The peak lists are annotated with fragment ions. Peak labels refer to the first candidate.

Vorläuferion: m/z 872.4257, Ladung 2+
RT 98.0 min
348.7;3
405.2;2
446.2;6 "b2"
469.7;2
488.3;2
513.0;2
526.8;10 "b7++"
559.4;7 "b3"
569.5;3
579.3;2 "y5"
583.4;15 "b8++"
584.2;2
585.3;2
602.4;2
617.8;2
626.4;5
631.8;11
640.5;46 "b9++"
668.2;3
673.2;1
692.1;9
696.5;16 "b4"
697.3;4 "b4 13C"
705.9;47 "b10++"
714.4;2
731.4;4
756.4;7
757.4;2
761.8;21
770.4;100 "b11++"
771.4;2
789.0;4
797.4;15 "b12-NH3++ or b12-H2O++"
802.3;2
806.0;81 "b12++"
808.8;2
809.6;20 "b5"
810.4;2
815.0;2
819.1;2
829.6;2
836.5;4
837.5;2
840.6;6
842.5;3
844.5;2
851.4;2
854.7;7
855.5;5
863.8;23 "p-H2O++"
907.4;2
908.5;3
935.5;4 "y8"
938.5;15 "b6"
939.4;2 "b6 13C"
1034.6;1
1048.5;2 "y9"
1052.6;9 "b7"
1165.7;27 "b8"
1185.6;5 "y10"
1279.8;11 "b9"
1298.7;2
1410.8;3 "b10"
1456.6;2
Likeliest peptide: (tmt)-SELHIENLNMEAD
ID confidence: confident
Modified residues: a TMT 6/10/11-plex tag on the N-terminus; Chemical formula: C70[13C]4H119N18[15N]O27S; Theoretical neutral mass: 1742.8348 Da; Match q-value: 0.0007; Taxon: Homo sapiens; Observed mass: 1742.837 Da; Peptide ends: one end was not made by the enzyme; Residues the ladder does not order: S1-E2

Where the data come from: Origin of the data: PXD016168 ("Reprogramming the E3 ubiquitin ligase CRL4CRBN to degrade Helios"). The sample analysed here came from Homo sapiens. The peptides result from digestion with trypsin. Instrument: Orbitrap Fusion Lumos; fragmentation: CID. MS2 resolution: low (0.5 m/z tolerance).